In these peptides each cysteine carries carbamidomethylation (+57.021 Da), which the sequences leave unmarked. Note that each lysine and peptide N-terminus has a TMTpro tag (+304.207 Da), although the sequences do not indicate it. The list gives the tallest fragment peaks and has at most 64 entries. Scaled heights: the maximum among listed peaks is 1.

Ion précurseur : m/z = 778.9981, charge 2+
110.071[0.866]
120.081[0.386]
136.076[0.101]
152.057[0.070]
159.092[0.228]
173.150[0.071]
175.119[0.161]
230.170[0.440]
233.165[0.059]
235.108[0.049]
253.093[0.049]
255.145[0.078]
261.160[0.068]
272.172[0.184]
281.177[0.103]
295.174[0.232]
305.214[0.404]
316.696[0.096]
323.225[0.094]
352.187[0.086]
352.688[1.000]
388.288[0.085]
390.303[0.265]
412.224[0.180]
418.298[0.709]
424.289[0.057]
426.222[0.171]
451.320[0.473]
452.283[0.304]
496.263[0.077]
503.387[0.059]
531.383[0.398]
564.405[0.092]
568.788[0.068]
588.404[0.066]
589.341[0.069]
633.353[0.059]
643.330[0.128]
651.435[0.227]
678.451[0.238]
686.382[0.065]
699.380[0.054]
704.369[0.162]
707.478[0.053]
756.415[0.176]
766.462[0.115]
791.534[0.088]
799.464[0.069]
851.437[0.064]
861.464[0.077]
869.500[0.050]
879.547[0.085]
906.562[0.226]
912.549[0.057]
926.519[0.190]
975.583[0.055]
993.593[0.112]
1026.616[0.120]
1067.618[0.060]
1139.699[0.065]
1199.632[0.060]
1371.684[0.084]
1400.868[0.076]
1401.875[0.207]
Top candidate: LIFLDSIK, very strong
Modifications: only the fixed ones; Elemental formula: C62[13C]14H127N11[15N]4O18; Calculated monoisotopic mass: 1555.9835 Da; Mass error: -1.2 ppm; Share of listed intensity explained: 38%; Bonds covered: 7 of 7; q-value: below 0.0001; Source protein: A-kinase anchor protein 9 (AKAP9, Q99996); Position in protein: 803-810; Taxon: Homo sapiens; Precursor neutral mass: 1555.982 Da
Peak annotations: y1 +K 451.320; y2 +I 564.405; y3 +S 651.435; y4 +D 766.462; y5 +L 879.547; y6 +F 1026.616; y7 +I 1139.699; b1 +L 418.298; b2 +I 531.383; b3 +F 678.451; b4 +L 791.534; b5 +D 906.562; b6 +S 993.593; b6-H2O 975.583; a1 390.303; a2 503.387; imm(F) 120.081; whole tag 305.214
Likely co-fragmented peptide: FHDFLGDSWGILFSHPR, 3+, precursor 779.07. Ions: y1 175.119; y2 272.172; y4 496.263; b2 589.341; y5 643.330; b3 704.369; y6 756.415; b4 851.437; y7 869.500; y8 926.519; y10 1199.632; y12 1371.684

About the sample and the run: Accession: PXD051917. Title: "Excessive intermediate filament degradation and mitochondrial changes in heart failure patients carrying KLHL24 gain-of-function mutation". The sample material stems from Homo sapiens. The proteins were cleaved with trypsin. The mass spectrometer used was Orbitrap Exploris 480, with HCD as the fragmentation method.